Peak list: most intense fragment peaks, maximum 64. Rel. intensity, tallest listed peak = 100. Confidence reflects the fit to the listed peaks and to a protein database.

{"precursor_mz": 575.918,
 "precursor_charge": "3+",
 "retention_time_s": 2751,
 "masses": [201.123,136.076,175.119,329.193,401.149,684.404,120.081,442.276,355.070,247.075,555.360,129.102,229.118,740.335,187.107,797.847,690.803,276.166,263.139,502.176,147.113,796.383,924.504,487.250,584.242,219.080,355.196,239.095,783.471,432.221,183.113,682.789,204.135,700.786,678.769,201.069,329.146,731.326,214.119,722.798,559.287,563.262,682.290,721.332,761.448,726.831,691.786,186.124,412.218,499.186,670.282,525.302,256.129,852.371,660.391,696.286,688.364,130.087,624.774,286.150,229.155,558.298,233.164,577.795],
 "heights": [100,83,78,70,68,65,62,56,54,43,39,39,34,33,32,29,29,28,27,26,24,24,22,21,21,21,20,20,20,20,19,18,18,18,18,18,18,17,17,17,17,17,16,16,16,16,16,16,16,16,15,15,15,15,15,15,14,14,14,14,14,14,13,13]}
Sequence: MDVNVGDIDIEGPEGK + a calcium ion in place of two protons (+37.947 Da) (site open)
Conf.: about even
What each peak is: 129.102: y(1)-H2O, 130.087: y(1)-NH3, 147.113: y(1), 186.124: y(2)-H2O, 187.107: y(2)-NH3, 204.135: y(2), 219.080: a(2), 247.075: b(2), 329.146: internal-DVN, 412.218: y(4)-H2O, 487.250: y(5), 584.242: y(11)++, 624.774: y(12)-H2O++, 682.290: y(13)-NH3++, 682.789: y(13)-NH3++ isotope, 690.803: y(13)++, 731.326: y(14)-H2O++, 740.335: y(14)++, 797.847: y(15)++

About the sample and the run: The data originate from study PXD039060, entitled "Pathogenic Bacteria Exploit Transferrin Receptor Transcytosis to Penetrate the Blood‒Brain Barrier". The sample was sourced from Homo sapiens. Experimental condition: strain: HBMEC (human brain microvascular endothelial cells). The protease used was trypsin. Fragment spectra were generated by HCD and measured on Q Exactive HF.